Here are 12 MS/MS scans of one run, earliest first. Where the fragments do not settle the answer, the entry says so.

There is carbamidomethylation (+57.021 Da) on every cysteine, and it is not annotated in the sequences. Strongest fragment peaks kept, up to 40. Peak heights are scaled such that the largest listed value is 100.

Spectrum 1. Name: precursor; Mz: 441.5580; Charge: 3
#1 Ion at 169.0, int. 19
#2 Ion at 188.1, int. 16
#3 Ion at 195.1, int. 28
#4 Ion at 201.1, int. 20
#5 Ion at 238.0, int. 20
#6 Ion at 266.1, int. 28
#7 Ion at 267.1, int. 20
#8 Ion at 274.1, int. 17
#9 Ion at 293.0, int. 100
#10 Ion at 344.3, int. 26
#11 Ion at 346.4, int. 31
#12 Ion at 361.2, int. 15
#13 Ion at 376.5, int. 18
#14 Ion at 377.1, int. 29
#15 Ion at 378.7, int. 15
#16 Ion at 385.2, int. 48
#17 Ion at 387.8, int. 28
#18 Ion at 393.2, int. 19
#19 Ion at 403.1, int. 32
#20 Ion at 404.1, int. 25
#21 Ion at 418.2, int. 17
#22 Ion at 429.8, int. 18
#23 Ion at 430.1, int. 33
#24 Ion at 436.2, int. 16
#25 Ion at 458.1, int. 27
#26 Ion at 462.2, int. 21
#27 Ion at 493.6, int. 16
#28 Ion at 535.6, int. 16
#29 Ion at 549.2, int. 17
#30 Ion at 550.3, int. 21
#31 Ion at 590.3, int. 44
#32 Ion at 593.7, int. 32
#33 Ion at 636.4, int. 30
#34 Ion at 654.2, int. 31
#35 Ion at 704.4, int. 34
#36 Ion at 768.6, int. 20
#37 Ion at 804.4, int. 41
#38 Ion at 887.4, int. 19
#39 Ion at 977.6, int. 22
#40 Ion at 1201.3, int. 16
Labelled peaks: 361.2: y3 +VSR, 462.2: y4 +T, 549.2: y5 +S, 636.4: y6 +S, 593.7: y11(2+), 266.1: b2 +HQ, 403.1: b3 +H, 344.3: b6(2+) +VGQ, 387.8: b7(2+) +S, 385.2: b3-H2O, 378.7: b7-H2O(2+), 238.0: a2
Top hit: HQHVGQSSTVSR
Reliability: 0.99
Matched intensity: 30% | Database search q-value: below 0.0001

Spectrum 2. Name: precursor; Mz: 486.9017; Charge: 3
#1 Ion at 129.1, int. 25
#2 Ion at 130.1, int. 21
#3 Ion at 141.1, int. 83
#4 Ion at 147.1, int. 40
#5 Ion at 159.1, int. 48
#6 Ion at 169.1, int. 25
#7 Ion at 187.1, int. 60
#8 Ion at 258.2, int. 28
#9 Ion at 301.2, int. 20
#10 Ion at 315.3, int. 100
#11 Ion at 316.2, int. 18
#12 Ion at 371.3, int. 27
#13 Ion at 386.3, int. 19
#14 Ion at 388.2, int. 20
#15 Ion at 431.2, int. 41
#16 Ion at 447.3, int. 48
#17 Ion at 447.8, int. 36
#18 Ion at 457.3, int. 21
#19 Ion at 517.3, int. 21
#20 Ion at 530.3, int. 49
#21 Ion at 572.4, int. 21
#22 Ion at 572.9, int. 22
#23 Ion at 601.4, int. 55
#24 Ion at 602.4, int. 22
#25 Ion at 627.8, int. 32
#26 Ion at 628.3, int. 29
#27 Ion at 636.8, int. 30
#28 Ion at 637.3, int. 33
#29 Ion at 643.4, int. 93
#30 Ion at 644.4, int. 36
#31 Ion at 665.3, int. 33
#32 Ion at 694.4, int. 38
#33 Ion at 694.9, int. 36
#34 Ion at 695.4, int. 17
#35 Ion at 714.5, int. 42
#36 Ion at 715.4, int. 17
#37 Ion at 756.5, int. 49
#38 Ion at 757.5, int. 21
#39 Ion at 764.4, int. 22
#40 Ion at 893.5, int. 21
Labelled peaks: 147.1: y1 +K, 315.3: y3 +PA, 386.3: y4 +A, 457.3: y5 +A, 643.4: y7 +GE, 756.5: y8 +I, 893.5: y9 +H, 447.3: y9(2+), 572.4: y11(2+) +SY, 636.8: y12(2+) +E, 694.4: y13(2+) +D, 187.1: b2 +AD, 129.1: y1-H2O, 169.1: b2-H2O, 159.1: a2, 644.4: y7 isotope, 757.5: y8 isotope
Top hit: ADESYHIGEAAPAK
Reliability: 0.99
Matched intensity: 49% | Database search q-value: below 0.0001

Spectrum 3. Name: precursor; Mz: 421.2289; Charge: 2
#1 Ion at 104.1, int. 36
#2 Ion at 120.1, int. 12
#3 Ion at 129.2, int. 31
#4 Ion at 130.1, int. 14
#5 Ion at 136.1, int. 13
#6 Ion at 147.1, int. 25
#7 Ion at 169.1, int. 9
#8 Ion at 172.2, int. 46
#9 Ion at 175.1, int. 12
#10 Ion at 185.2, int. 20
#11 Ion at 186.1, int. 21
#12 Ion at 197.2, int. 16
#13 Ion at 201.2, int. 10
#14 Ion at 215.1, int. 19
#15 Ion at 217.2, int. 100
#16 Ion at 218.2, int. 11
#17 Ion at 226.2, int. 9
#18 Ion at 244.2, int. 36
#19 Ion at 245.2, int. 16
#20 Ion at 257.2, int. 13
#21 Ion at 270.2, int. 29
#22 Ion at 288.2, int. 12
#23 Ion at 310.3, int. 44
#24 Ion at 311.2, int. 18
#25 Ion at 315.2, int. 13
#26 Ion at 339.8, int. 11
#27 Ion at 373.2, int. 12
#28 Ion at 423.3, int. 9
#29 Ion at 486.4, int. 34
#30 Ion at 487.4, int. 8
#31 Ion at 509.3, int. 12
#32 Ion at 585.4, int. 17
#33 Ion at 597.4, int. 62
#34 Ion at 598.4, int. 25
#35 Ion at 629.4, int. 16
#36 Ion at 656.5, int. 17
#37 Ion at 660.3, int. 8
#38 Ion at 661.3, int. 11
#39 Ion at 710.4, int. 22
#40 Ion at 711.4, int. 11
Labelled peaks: 147.1: y1 +K, 310.3: y2 +Y, 423.3: y3 +I, 597.4: y5 +SS, 710.4: y6 +I, 245.2: b2 +MI, 129.2: y1-H2O, 217.2: a2, 136.1: Y immonium, 598.4: y5 isotope, 711.4: y6 isotope
Top hit: MISSIYK
Reliability: 0.99
Matched intensity: 42% | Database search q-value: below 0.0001

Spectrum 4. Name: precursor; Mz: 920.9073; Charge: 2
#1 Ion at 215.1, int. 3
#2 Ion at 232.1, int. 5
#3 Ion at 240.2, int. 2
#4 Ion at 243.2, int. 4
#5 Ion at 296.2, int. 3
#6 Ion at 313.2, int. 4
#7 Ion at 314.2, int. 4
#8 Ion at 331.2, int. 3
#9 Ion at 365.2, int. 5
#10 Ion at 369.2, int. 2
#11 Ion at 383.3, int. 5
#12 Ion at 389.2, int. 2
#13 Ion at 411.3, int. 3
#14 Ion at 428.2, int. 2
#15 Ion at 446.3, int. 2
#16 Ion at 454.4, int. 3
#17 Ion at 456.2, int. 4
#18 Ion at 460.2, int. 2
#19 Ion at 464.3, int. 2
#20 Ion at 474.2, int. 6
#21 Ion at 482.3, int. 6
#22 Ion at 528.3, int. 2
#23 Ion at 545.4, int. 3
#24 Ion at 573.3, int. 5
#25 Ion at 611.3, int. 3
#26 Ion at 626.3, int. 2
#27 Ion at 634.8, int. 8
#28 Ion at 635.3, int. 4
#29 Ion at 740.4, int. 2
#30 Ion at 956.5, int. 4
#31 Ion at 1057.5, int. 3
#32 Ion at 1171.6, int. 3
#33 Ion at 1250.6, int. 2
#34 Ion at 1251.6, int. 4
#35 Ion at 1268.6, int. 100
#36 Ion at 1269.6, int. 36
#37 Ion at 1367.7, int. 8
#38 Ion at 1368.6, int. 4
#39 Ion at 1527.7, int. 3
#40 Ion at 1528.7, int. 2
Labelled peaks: 611.3: y5, 740.4: y6 +E, 956.5: y8 +SE, 1057.5: y9 +T, 1171.6: y10 +N, 1268.6: y11 +P, 634.8: y11(2+), 1367.7: y12 +V, 1527.7: y13 +C, 243.2: b2 +EL, 314.2: b3 +A, 474.2: b4 +C, 573.3: b5 +V, 1250.6: y11-H2O, 1251.6: y11-NH3, 296.2: b3-H2O, 456.2: b4-H2O, 215.1: a2, 446.3: a4, 545.4: a5, 1269.6: y11 isotope, 1368.6: y12 isotope, 1528.7: y13 isotope
Top hit: ELACVPNTSEEGESYR
Reliability: 0.98
Matched intensity: 80% | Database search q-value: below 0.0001

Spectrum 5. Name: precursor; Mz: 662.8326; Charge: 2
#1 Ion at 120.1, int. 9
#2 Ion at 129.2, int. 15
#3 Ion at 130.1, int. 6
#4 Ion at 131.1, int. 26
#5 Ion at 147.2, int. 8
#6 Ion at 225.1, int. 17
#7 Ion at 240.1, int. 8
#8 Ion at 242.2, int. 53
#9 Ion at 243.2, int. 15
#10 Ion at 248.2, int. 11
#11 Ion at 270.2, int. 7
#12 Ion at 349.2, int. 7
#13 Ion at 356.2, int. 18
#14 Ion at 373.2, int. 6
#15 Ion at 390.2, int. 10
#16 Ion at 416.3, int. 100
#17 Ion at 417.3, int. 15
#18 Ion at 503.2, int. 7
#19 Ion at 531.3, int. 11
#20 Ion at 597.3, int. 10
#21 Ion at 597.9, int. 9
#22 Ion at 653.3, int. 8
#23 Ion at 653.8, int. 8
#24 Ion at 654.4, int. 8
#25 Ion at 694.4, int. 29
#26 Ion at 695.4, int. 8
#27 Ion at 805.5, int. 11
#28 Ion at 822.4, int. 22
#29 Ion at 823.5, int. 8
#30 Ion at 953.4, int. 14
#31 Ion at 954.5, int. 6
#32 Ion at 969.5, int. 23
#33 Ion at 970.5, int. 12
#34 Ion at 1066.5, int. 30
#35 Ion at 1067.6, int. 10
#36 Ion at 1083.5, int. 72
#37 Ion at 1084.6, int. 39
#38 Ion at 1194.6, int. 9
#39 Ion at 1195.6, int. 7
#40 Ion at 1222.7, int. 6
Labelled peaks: 147.2: y1 +K, 248.2: y2 +T, 416.3: y4 +PA, 531.3: y5 +D, 694.4: y6 +Y, 822.4: y7 +Q, 969.5: y8 +F, 1083.5: y9 +N, 242.2: b2 +IQ, 356.2: b3 +N, 503.2: b4 +F, 129.2: y1-H2O, 805.5: y7-NH3, 1066.5: y9-NH3, 1194.6: y10-NH3, 597.3: y10-H2O(2+), 225.1: b2-NH3, 653.8: precursor-H2O(2+), 120.1: F immonium, 417.3: y4 isotope, 695.4: y6 isotope, 823.5: y7 isotope, 970.5: y8 isotope, 1067.6: y9-NH3 isotope, 1084.6: y9 isotope, 1195.6: y10-NH3 isotope
Top hit: IQNFQYDPATK
Reliability: 0.99
Matched intensity: 81% | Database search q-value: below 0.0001

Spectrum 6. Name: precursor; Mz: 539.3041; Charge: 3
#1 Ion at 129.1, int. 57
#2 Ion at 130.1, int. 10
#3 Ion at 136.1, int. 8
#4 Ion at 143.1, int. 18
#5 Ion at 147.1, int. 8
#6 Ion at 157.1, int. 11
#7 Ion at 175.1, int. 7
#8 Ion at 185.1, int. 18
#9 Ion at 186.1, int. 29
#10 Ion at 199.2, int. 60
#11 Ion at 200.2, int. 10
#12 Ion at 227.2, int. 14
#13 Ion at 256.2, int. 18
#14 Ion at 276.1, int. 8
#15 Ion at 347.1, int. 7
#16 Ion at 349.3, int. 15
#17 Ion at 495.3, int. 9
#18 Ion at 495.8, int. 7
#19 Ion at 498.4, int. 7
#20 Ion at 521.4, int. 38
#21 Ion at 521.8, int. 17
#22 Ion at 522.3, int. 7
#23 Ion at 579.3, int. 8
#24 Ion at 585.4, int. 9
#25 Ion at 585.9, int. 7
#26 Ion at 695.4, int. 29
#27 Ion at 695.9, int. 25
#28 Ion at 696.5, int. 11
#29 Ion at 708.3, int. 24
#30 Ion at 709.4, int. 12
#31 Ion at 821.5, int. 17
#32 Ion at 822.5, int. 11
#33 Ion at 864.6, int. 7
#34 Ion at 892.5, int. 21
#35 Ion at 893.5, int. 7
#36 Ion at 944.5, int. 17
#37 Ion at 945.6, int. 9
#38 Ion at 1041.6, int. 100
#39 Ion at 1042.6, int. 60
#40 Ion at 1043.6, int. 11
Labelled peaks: 147.1: y1 +K, 276.1: y2 +E, 944.5: y8, 1041.6: y9 +P, 521.4: y9(2+), 585.4: y10(2+) +K, 695.4: y12(2+) +YG, 227.2: b2 +II, 129.1: y1-H2O, 199.2: a2, 136.1: Y immonium, 945.6: y8 isotope, 1042.6: y9 isotope
Top hit: IIYGKPPSLEELEK
Reliability: 0.90
Matched intensity: 54% | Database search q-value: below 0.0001

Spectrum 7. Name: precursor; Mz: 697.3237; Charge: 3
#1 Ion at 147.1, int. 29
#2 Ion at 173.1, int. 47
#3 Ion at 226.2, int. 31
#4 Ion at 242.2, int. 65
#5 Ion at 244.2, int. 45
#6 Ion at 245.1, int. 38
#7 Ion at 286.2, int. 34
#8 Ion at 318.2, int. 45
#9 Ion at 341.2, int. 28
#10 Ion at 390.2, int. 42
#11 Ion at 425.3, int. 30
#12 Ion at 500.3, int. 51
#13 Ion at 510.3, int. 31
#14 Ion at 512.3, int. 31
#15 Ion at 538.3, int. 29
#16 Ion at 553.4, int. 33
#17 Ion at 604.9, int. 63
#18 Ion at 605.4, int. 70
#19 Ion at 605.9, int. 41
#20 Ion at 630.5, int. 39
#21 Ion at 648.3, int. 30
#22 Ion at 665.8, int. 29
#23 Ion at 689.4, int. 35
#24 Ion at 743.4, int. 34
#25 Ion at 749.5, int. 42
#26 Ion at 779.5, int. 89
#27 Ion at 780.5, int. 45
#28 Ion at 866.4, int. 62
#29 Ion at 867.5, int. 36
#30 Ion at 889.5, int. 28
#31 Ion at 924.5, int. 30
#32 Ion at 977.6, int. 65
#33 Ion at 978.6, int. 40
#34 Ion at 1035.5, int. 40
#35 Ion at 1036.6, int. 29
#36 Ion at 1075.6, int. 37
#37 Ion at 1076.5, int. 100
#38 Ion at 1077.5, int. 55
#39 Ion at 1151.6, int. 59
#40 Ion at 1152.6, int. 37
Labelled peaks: 553.4: y4, 779.5: y6 +PE, 866.4: y7 +S, 1076.5: y9 +PL, 173.1: b2 +DG, 244.2: a3, 341.2: a4, 538.3: b6-NH3 or y9(2+), 780.5: y6 isotope, 867.5: y7 isotope, 1077.5: y9 isotope
Top hit: DGVPDAIDACPLSPETYNR
Reliability: 0.90
Matched intensity: 33% | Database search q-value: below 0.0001

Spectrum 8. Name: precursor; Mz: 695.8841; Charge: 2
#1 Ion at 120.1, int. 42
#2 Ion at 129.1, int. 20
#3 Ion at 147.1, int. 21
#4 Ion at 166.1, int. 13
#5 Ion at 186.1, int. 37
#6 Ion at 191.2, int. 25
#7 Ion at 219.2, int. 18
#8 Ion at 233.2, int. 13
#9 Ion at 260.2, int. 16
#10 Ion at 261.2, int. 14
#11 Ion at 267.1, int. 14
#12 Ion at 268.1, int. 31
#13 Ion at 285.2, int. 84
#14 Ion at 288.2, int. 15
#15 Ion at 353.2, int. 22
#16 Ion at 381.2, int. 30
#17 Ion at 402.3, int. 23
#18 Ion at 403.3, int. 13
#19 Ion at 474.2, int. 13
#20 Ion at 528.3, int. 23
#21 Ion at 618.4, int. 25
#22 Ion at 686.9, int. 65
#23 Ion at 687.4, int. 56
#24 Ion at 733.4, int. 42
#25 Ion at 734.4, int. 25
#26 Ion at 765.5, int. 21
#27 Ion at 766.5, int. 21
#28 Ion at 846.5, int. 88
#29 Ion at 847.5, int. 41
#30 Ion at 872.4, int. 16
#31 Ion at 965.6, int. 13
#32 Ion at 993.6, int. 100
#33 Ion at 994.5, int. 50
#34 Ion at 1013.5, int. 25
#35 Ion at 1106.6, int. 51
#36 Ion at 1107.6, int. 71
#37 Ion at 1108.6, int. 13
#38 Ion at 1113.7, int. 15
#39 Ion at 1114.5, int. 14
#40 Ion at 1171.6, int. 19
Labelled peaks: 147.1: y1 +K, 260.2: y2 +L, 402.3: y4 +AA, 618.4: y6 +TD, 733.4: y7 +D, 846.5: y8 +L, 993.6: y9 +F, 1106.6: y10 +L, 186.1: b2 +QG, 285.2: b3 +V, 129.1: y1-H2O, 267.1: b3-H2O, 268.1: b3-NH3, 381.2: b4-NH3, 528.3: b5-NH3, 1113.7: b11-H2O, 686.9: precursor-H2O(2+), 120.1: F immonium, 734.4: y7 isotope, 847.5: y8 isotope, 994.5: y9 isotope
Top hit: QGVLFLDTDAALK
Reliability: 0.99
Matched intensity: 67% | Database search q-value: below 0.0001

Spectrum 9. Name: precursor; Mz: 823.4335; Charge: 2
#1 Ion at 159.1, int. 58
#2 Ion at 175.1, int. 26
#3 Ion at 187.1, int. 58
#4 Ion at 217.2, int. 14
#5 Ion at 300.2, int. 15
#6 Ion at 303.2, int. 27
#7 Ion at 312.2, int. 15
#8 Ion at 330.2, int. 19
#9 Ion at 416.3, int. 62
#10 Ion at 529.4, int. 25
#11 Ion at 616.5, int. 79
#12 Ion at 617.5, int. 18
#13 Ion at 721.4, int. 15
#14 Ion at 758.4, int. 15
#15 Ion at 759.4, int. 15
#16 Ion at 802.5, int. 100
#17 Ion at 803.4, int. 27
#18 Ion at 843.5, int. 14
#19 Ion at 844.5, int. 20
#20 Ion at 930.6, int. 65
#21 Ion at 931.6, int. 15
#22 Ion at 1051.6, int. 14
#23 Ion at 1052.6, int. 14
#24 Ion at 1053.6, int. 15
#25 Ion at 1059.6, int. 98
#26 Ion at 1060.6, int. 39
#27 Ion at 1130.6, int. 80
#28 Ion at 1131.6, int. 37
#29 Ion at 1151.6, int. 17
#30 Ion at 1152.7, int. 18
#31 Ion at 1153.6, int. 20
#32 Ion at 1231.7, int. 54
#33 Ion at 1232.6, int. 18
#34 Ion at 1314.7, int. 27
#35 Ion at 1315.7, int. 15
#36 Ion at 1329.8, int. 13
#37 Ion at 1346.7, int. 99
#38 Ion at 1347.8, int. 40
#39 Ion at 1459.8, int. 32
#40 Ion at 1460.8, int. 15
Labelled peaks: 175.1: y1 +R, 303.2: y2 +Q, 416.3: y3 +L, 529.4: y4 +I, 616.5: y5 +S, 802.5: y6 +W, 930.6: y7 +Q, 1059.6: y8 +E, 1130.6: y9 +A, 1231.7: y10 +T, 1346.7: y11 +D, 1459.8: y12 +I, 187.1: b2 +SV, 300.2: b3 +I, 844.5: b8, 1329.8: y11-NH3, 721.4: y12-H2O(2+), 617.5: y5 isotope, 803.4: y6 isotope, 931.6: y7 isotope, 1060.6: y8 isotope, 1131.6: y9 isotope, 1232.6: y10 isotope, 1347.8: y11 isotope, 1460.8: y12 isotope
Top hit: SVIDTAEQWSILQR
Reliability: 0.99
Matched intensity: 79% | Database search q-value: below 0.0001

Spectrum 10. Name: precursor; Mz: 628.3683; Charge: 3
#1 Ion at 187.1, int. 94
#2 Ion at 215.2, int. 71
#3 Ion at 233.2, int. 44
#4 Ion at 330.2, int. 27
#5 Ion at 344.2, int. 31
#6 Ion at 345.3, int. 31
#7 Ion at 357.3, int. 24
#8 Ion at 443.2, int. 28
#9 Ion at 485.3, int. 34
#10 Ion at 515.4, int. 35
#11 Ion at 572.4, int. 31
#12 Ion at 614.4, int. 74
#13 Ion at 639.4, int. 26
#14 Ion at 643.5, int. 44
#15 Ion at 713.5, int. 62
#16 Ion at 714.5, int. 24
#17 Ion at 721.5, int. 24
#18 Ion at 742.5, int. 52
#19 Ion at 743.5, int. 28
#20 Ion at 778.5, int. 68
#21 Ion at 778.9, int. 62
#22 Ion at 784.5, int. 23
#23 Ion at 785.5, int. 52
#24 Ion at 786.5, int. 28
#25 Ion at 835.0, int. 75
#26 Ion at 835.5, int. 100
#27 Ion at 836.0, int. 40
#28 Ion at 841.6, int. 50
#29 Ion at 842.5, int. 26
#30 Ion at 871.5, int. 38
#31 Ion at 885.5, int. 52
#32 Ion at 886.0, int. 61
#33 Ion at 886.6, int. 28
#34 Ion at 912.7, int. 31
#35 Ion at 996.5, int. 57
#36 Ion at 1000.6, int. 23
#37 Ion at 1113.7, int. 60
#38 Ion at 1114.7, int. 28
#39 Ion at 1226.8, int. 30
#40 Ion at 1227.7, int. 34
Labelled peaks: -
Top hit: no confident match

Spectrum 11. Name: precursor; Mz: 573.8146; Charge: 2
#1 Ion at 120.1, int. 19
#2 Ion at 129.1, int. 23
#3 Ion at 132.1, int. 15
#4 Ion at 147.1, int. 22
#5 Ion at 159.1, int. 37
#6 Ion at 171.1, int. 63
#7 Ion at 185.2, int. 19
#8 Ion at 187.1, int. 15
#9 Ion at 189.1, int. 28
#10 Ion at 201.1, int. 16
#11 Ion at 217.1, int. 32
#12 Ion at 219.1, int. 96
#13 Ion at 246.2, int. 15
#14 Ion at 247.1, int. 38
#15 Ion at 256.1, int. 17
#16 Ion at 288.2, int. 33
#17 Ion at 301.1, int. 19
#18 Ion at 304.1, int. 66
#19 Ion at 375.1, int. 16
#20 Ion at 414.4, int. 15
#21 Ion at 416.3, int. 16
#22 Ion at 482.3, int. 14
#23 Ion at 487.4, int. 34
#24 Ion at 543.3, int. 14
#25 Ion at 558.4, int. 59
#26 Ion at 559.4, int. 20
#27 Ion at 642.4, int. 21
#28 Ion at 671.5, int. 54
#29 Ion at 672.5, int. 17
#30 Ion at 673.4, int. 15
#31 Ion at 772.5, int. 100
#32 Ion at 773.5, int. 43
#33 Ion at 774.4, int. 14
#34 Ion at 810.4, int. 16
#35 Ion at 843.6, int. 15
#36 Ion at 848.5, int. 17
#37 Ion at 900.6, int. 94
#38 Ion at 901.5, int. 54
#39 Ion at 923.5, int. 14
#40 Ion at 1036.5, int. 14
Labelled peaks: 147.1: y1 +K, 246.2: y2 +V, 416.3: y4 +GI, 487.4: y5 +A, 558.4: y6 +A, 671.5: y7 +I, 772.5: y8 +T, 843.6: y9 +A, 900.6: y10 +G, 247.1: b2 +DM, 304.1: b3 +G, 375.1: b4 +A, 129.1: y1-H2O, 642.4: b7-H2O, 219.1: a2, 559.4: y6 isotope, 672.5: y7 isotope, 773.5: y8 isotope
Top hit: DMGATIAAGIVK
Reliability: 0.99
Matched intensity: 60% | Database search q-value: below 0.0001

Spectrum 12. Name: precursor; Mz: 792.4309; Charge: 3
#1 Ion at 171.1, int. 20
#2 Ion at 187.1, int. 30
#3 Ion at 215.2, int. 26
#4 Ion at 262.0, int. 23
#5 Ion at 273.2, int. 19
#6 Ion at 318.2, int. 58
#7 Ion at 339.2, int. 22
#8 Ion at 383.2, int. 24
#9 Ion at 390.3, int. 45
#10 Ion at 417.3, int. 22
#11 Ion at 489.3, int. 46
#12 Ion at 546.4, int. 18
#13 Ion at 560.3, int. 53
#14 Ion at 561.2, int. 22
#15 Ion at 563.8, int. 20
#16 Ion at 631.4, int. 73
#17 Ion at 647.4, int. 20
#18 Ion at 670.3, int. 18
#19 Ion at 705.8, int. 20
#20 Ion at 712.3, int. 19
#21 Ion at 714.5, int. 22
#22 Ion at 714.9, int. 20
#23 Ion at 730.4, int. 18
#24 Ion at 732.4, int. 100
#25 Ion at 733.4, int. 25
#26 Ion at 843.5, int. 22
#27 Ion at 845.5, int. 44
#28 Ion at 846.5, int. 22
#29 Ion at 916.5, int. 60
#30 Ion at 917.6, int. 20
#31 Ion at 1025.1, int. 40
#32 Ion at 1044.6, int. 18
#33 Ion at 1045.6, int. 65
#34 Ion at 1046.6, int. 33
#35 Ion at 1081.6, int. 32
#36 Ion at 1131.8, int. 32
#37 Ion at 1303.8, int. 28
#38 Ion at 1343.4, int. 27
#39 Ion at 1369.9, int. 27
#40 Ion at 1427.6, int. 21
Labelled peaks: 262.0: y2 +DK, 390.3: y3 +Q, 489.3: y4 +V, 560.3: y5 +A, 631.4: y6 +A, 732.4: y7 +T, 845.5: y8 +L, 916.5: y9 +A, 714.5: y14(2+), 171.1: b2 +AV, 318.2: b3 +F, 417.3: b4 +V, 546.4: b5 +E, 647.4: b6 +T, 843.5: b8-H2O, 730.4: b7-H2O or b14(2+), 1045.6: y10 or b10, 561.2: y5 isotope, 733.4: y7 isotope, 846.5: y8 isotope, 917.6: y9 isotope
Top hit: AVFVETTISPATIEALTAAVQDK
Reliability: 0.99
Matched intensity: 63% | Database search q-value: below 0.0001

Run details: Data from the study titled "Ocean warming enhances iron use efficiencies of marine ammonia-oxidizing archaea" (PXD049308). The sample derives from Nitrosopumilus maritimus SCM1. Sample details: strain: SCM1; material: whole cells; medium: trace metal clean medium with 1 mM ammonia. Digestion enzyme: trypsin. The measurements were made on Orbitrap Fusion. Low-resolution MS/MS; allow 0.5 m/z on fragment masses.